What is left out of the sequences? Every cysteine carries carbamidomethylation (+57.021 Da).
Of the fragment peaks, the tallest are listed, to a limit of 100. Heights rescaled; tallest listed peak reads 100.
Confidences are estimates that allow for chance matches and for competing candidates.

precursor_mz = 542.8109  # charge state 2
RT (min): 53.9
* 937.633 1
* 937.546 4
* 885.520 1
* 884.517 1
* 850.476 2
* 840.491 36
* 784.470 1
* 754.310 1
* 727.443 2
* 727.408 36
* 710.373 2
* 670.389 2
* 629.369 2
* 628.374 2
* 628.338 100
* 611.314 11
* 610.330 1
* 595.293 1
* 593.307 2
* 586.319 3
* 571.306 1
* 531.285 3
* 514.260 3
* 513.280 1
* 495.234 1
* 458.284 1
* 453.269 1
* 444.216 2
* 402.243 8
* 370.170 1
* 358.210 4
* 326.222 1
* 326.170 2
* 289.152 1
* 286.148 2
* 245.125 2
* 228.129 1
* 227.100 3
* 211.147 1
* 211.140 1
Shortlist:
- FPIVPEVQR | very strong, 99%
PTMs: none
Intensity explained: 86%
Bonds covered: 6 of 8
Neutral mass: 1083.607 Da
Order not shown by the fragments: V7-R9
Explained peaks:
ion	m/z
int(PE)	227.10
b2	245.13
y2-NH3	286.15
int(VPE)	326.17
b3	358.21
y3	402.24
y4-H2O	513.28
y4-NH3	514.26
y4	531.29
y5-H2O	610.33
y5-NH3	611.31
y5	628.34
y6-NH3	710.37
y6	727.41
y7	840.49
y8	937.55

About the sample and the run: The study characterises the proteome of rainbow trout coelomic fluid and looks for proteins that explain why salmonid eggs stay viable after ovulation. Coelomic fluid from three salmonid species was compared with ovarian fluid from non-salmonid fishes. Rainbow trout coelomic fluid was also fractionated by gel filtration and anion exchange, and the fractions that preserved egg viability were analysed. The digesting enzyme was trypsin. Run on timsTOF Pro.